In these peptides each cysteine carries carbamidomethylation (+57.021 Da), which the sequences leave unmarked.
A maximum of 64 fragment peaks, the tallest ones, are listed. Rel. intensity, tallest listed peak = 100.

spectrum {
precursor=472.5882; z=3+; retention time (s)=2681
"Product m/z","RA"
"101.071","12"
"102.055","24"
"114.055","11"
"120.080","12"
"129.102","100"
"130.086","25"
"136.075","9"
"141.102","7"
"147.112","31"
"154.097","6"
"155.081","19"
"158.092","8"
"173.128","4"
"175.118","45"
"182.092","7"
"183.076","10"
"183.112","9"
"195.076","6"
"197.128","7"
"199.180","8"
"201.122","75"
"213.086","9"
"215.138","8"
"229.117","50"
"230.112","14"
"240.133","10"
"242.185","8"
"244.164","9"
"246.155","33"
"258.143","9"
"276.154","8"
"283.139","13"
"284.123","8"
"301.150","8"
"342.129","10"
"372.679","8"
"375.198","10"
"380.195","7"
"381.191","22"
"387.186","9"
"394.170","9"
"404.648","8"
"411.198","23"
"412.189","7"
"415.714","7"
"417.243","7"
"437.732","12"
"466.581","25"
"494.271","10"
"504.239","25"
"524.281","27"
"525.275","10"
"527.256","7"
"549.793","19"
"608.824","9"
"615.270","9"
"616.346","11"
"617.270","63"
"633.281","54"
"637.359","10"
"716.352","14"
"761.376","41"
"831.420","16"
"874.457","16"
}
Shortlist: {"QATQLLKEEEAR": 0.99}
Modified residues: none | Molecular formula: C59H102N18O22 | Intensity explained: 48% | Protein: Cilia- and flagella-associated protein 53 (CFAP53, Q96M91) | Protein positions: 246-257 | Order not shown by the fragments: Q1-A2
Identified fragments: {"y1": 175.118, "y2": 246.155, "y3": 375.198, "y4": 504.239, "y5": 633.281, "y6": 761.376, "y6++": 381.191, "y7": 874.457, "y7++": 437.732, "y8++": 494.271, "y10++": 608.824, "b3": 301.150, "y1-NH3": 158.092, "y5-H2O": 615.270, "y6-NH3++": 372.679, "y9-NH3++": 549.793, "b2-H2O": 182.092, "b2-NH3": 183.076, "b3-H2O": 283.139, "b3-NH3": 284.123, "b4-H2O": 411.198, "b5-H2O": 524.281, "b6-H2O": 637.359, "a1": 101.071, "precursor-H2O+++": 466.581, "int(TQ)": 230.112, "int(KE-H2O)": 240.133, "int(LK)": 242.185, "int(KE)": 258.143, "int(KEE)": 387.186, "imm. E": 102.055}

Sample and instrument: Sample: Homo sapiens. Recorded for this sample: material: ejaculated spermatozoa. Proteolytic enzyme: trypsin. The technique used to fragment the peptides was HCD.